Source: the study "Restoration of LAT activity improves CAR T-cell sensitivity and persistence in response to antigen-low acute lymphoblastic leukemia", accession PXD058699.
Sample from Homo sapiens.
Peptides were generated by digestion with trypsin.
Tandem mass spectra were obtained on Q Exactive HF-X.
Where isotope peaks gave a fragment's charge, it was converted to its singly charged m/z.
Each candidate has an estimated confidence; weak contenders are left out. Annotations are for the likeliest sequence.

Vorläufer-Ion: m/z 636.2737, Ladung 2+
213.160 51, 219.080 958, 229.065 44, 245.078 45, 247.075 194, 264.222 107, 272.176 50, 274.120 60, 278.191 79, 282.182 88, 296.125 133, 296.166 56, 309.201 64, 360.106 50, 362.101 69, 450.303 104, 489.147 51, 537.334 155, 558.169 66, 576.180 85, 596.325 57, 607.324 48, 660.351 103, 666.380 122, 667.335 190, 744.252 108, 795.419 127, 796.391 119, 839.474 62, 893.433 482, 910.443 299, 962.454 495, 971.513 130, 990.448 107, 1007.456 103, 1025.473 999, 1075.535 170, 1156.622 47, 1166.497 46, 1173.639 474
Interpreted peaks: 264.22 y2 | 450.30 y3 | 537.33 y4 | 666.38 y5 | 795.42 y6 | 910.44 y7 | 1025.47 y8 | 247.08 b2 | 362.10 b3 | 1007.46 y8-H2O | 229.07 b2-H2O | 219.08 a2 | 245.08 int DE | 274.12 int SW | 360.11 int DDE | 489.15 int DDEE
Best hit: DMDDEESWIK[+4.0251] 0.99
Modifications: a SILAC label on K10
Formula: C53H74[2H]4N12O22S
Calculated mass: 1270.5325 Da
Mass error: +0.2 ppm
Explained intensity: 51%
Bonds covered: 7 of 9
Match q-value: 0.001
From protein: Spectrin alpha chain, non-erythrocytic 1 (SPTAN1, Q13813)
Location: 1772-1781
Protein's organism: Homo sapiens
Order not shown by the fragments: D1-M2, I9-K10